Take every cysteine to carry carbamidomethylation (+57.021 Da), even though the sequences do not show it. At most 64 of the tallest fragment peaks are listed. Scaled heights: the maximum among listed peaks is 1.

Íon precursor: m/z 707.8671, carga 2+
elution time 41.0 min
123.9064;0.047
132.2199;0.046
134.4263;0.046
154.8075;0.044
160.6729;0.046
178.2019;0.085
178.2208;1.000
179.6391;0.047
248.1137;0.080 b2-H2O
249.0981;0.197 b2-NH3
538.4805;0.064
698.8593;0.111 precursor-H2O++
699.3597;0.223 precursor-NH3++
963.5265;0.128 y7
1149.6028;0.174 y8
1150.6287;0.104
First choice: QHWTMTK[GG]IQK, probability 45%; QHWTMTKIQK[GG], probability 15%
The fragments leave the site open.
Neutral mass: 1413.720 Da

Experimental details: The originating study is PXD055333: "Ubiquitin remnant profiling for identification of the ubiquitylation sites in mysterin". Species sampled: Homo sapiens. The sample: strain: HEK293T; material: cells; genotype: mysterin wild type overexpression; extract: K-ε-GG ubiquitin remnant peptide enrichment. Cleaved with trypsin. Acquisition: HCD on Orbitrap Fusion Lumos.